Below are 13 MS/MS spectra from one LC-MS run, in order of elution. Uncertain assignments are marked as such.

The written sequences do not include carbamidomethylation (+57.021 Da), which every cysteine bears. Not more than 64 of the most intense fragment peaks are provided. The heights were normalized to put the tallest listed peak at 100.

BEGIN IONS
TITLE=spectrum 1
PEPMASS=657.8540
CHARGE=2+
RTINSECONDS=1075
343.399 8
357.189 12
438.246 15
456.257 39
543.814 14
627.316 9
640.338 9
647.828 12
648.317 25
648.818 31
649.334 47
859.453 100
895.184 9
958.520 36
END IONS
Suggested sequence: NNKVPEQTVTGK
Probability: 0.90
PTMs: none; Chemical formula: C55H95N17O20; Bonds covered: 3 of 11; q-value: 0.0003
Peaks accounted for: 859.45 (y8); 456.26 (b4); 958.52 (y9); 438.25 (b4-H2O); 543.81 (y10++); 357.19 (b3)

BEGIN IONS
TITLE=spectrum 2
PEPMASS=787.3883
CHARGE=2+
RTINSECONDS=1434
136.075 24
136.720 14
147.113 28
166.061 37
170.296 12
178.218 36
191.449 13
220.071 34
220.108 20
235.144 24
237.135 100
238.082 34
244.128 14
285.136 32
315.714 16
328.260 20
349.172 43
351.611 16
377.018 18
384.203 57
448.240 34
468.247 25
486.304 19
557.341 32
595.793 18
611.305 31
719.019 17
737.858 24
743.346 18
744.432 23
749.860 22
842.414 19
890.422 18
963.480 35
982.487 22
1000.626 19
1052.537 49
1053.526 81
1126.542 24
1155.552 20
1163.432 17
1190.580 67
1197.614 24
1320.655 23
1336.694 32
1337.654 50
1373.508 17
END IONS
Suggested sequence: VHFHANSGLYVSDK
Probability: 0.99
PTMs: none; Chemical formula: C71H104N20O21; Bonds covered: 9 of 13; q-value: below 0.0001
Peaks accounted for: 237.14 (b2); 1053.53 (y10); 1190.58 (y11); 384.20 (b3); 1337.65 (y12); 349.17 (y3); 963.48 (b9); 448.24 (y4); 285.14 (internal HF); 611.31 (y5); 147.11 (y1); 136.08 (Imm-Y); 737.86 (y13++); 1126.54 (b10); 982.49 (y9); 595.79 (y11++); 244.13 (y2-H2O)

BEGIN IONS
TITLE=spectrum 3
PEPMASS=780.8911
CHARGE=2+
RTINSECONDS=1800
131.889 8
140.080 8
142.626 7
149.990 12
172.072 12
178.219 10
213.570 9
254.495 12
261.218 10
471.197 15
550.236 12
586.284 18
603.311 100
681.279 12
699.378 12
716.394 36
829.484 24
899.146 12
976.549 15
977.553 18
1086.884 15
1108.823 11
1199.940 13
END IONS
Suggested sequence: NGNNANFILPSNTGK
Probability: 0.90
PTMs: none; Chemical formula: C66H105N21O23; Bonds covered: 6 of 14; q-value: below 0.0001
Peaks accounted for: 603.31 (y6); 716.39 (y7); 829.48 (y8); 586.28 (y6-NH3); 977.55 (y9 isotope); 976.55 (y9); 471.20 (b5); 172.07 (b2)

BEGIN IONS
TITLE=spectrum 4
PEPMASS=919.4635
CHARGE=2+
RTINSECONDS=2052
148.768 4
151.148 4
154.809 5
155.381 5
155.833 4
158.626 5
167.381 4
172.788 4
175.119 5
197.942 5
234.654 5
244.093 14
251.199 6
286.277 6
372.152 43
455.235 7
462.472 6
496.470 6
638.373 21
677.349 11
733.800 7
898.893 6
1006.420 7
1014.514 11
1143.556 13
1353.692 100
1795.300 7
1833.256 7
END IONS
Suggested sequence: NEQLPIEFNDAHAALR
Probability: 0.90
PTMs: none; Chemical formula: C80H124N24O26; Bonds covered: 7 of 15; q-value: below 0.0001
Peaks accounted for: 1353.69 (y12); 372.15 (b3); 638.37 (y6); 244.09 (b2); 1143.56 (y10); 1014.51 (y9); 677.35 (y12++); 175.12 (y1)

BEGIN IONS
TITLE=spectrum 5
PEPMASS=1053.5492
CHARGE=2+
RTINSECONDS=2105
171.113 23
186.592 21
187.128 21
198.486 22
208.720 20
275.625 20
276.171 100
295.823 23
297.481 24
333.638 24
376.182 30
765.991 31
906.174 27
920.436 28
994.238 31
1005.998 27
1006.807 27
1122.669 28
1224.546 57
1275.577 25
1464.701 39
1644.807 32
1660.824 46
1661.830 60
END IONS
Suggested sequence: VAFKPVATIMQTQDSLDNK
Probability: 0.90
PTMs: none; Chemical formula: C92H152N24O30S; Bonds covered: 5 of 18; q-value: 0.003
Peaks accounted for: 1661.83 (y15 isotope); 1660.82 (y15); 1464.70 (y13); 376.18 (y3); 920.44 (y8); 1275.58 (y11-NH3); 171.11 (b2)

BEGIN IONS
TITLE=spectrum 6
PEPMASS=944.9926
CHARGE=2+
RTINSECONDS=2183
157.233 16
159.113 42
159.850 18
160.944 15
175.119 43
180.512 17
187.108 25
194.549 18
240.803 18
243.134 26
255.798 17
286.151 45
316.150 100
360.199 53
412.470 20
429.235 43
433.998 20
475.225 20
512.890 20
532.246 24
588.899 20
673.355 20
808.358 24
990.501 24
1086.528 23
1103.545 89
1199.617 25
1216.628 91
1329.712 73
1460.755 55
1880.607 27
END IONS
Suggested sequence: SVELMLLNTNNLKEDR
Probability: 0.90
PTMs: none; Chemical formula: C79H137N23O28S; Bonds covered: 7 of 15; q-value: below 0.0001
Peaks accounted for: 316.15 (b3); 1216.63 (y10); 1103.55 (y9); 1329.71 (y11); 1460.76 (y12); 175.12 (y1); 429.24 (b4); 159.11 (a2); 243.13 (internal EL); 187.11 (b2); 673.36 (b6)

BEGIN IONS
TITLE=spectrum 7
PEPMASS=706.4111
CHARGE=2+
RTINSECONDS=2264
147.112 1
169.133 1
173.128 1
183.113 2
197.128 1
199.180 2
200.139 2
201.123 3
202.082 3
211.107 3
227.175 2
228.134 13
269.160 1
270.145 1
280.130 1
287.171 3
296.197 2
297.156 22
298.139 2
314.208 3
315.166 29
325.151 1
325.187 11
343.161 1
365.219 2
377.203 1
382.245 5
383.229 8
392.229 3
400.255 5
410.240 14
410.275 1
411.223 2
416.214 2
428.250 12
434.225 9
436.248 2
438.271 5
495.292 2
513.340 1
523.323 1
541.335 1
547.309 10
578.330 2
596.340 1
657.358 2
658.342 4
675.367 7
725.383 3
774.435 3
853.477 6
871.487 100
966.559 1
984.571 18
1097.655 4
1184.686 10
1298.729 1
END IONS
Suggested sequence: INSLIPVQIGTEK
Probability: 0.99
PTMs: none; Chemical formula: C63H110N16O20; Bonds covered: 11 of 12; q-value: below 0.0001
Peaks accounted for: 871.49 (y8); 315.17 (b3); 297.16 (b3-H2O); 984.57 (y9); 410.24 (b4-H2O); 228.13 (b2); 428.25 (b4); 325.19 (internal PVQ); 547.31 (y5); 1184.69 (y11); 434.23 (y4); 675.37 (y6); 853.48 (y8-H2O); 438.27 (internal IPVQ); 400.26 (a4); 1097.66 (y10); 658.34 (y6-NH3); 202.08 (internal NS); 201.12 (internal SL); 211.11 (b2-NH3); 314.21 (internal SLI); 774.44 (y7); 287.17 (a3); 411.22 (b4-NH3); 183.11 (internal SL-H2O); 296.20 (internal SLI-H2O); 436.25 (y8++); 495.29 (internal PVQIG); 227.18 (internal LI); 416.21 (y4-H2O); 200.14 (a2); 657.36 (y6-H2O); 298.14 (b3-NH3); 199.18 (internal LI-CO); 523.32 (b5-H2O); 596.34 (internal PVQIGT); 513.34 (a5); 197.13 (internal PV); 541.34 (b5); 377.20 (y3); 966.56 (y9-H2O); 147.11 (y1); 169.13 (internal PV-CO); 173.13 (internal SL-CO); 1298.73 (y12)

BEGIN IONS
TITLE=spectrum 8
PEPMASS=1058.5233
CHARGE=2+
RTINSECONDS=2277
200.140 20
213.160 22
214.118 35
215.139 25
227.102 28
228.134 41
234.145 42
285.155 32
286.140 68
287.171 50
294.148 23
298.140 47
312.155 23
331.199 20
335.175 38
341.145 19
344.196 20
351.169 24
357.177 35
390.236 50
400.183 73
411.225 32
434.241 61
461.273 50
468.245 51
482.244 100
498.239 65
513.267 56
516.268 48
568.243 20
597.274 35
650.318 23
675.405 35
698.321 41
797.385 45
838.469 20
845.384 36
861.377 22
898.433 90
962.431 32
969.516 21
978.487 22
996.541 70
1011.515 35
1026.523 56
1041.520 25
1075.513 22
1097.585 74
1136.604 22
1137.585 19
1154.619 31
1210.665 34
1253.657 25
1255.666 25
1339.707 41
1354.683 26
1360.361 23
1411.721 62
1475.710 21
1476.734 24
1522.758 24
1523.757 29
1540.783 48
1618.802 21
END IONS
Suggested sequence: DGLNLQGTNKITFTDFGM(+15.99)K
Probability: 0.99
PTMs: oxidation on M18; Chemical formula: C92H146N24O31S; Bonds covered: 10 of 18; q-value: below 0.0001
Peaks accounted for: 898.43 (y8-CH4SO); 400.18 (b4); 286.14 (b3); 498.24 (y4); 1411.72 (y13-CH4SO); 434.24 (y4-CH4SO); 1026.52 (p-CH4SO++); 513.27 (b5); 287.17 (y3-CH4SO); 797.39 (y7-CH4SO); 1011.52 (y9-CH4SO); 962.43 (y8); 285.16 (internal GLN); 1154.62 (b11); 1255.67 (b12); 1041.52 (b10); 1253.66 (y11-CH4SO); 351.17 (y3); 650.32 (y11-H2O++); 294.15 (y2); 1136.60 (b11-H2O); 1075.51 (y9); 861.38 (y7); 1475.71 (y13); 1618.80 (b15); 1137.59 (b11-NH3)

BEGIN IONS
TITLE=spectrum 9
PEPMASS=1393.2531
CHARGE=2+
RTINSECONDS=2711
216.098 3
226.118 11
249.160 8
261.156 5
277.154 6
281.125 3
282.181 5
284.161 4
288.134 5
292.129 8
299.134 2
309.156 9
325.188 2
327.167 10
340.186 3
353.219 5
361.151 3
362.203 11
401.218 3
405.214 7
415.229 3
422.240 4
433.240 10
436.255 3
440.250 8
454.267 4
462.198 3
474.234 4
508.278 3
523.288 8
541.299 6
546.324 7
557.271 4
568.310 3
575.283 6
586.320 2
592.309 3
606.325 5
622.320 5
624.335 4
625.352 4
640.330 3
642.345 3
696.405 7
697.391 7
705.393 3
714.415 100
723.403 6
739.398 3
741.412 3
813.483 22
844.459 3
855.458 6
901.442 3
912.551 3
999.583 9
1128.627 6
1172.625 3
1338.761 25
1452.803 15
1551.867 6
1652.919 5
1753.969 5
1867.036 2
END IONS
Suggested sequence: IYQSTPQTLTTVNPIESVVPALATNK
Probability: 0.99
PTMs: none; Chemical formula: C124H205N31O41; Bonds covered: 16 of 25; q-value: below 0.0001
Peaks accounted for: 714.42 (y7); 1338.76 (y13); 813.48 (y8); 1452.80 (y14); 226.12 (internal PQ); 362.20 (y3); 433.24 (y4); 327.17 (internal TPQ); 309.16 (internal TPQ-H2O); 999.58 (y10); 440.25 (internal PQTL); 292.13 (internal YQ); 249.16 (a2); 546.32 (y5); 405.21 (b3); 696.41 (y7-H2O); 697.39 (y7-NH3); 1128.63 (y11); 541.30 (internal PQTLT); 1551.87 (y15); 277.15 (b2); 575.28 (b5-H2O); 1753.97 (y17); 261.16 (y2); 282.18 (internal PAL); 1652.92 (y16); 353.22 (internal PALA); 474.23 (b4-H2O); 625.35 (internal PIESVV); 454.27 (internal PALAT); 216.10 (internal QS); 901.44 (b8-H2O); 642.35 (internal PQTLTT); 340.19 (internal PIE); 415.23 (y4-H2O); 568.31 (internal PALATN); 912.55 (y9); 325.19 (internal NPI)

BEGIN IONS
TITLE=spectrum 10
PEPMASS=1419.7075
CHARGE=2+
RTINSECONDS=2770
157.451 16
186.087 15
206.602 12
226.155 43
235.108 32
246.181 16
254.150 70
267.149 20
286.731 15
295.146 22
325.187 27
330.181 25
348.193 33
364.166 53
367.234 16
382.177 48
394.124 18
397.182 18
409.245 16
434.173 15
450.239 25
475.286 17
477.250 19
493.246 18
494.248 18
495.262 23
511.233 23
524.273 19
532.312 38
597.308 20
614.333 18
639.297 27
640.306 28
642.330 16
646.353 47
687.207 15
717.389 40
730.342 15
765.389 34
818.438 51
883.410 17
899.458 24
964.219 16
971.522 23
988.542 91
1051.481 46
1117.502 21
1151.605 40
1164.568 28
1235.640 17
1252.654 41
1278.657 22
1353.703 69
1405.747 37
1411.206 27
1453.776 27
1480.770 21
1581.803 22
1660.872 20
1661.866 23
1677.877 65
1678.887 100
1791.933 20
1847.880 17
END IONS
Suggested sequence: FFSFLYGQGNPGAVTTYGLTANGNLTK
Probability: 0.98
PTMs: none; Chemical formula: C131H192N32O39; Bonds covered: 14 of 26; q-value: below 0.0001
Peaks accounted for: 1678.89 (y17 isotope); 988.54 (y10); 1353.70 (y13); 1677.88 (y17); 364.17 (b3-H2O); 818.44 (y8); 382.18 (b3); 646.35 (y6); 1252.65 (y12); 717.39 (y7); 1151.61 (y11); 532.31 (y5); 348.19 (internal SFL); 235.11 (internal FS); 325.19 (internal PGAV); 1411.21 (p-NH3++); 330.18 (internal SFL-H2O); 511.23 (b4-H2O); 971.52 (y10-NH3); 495.26 (internal FSFL); 1661.87 (y17-NH3 isotope); 295.15 (b2); 267.15 (a2); 1660.87 (y17-NH3); 1791.93 (y18); 614.33 (a5); 397.18 (internal QGNP); 1235.64 (y12-NH3); 475.29 (y4); 642.33 (b5); 186.09 (internal GQ)

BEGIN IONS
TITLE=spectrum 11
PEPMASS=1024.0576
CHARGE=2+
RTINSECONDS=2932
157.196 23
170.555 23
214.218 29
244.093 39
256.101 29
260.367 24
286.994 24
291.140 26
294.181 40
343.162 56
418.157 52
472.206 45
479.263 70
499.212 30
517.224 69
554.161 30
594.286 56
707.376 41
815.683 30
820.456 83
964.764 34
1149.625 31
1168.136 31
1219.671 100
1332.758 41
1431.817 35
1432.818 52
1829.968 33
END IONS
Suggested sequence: VSSNEVVIASQILLDANFK
Probability: 0.99
PTMs: none; Chemical formula: C91H151N23O30; Bonds covered: 9 of 18; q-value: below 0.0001
Peaks accounted for: 1219.67 (y11); 820.46 (y7); 479.26 (y4); 517.22 (b5); 343.16 (internal NEV); 594.29 (y5); 418.16 (internal SSNE); 1432.82 (y13 isotope); 1332.76 (y12); 707.38 (y6); 294.18 (y2); 244.09 (internal NE); 1431.82 (y13); 499.21 (b5-H2O)

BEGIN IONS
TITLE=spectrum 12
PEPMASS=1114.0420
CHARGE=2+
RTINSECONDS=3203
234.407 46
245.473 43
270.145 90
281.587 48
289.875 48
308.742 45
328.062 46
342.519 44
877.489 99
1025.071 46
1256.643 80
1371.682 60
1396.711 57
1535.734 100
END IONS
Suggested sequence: SSLLEYYDFMTAYQNLLR
Probability: 0.60
Peaks accounted for: 877.49 (y7); 270.15 (b3-H2O); 1256.64 (y10); 1371.68 (y11)

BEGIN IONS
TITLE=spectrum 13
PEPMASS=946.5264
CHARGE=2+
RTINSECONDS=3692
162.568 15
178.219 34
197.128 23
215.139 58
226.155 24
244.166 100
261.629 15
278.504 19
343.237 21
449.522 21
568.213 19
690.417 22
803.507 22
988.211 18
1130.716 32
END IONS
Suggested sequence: ELENFETILISLFVPK
Probability: 0.90
PTMs: none; Chemical formula: C90H142N18O26; Bonds covered: 5 of 15; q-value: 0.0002
Peaks accounted for: 244.17 (y2); 215.14 (a2); 1130.72 (y10); 226.16 (y2-H2O); 197.13 (internal VP); 803.51 (y7); 690.42 (y6); 343.24 (y3)

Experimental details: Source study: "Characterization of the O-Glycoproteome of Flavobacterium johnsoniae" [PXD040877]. Species sampled: Flavobacterium johnsoniae UW101. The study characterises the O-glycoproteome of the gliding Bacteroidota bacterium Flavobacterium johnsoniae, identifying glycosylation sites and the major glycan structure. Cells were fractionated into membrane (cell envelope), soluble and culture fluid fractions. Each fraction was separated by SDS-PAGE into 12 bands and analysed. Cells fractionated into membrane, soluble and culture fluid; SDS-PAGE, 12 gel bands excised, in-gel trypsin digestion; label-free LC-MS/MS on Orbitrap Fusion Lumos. The sample: strain: UW101; extract: SDS-PAGE gel bands, trypsin digest. enzyme=trypsin. Recorded on Orbitrap Fusion Lumos.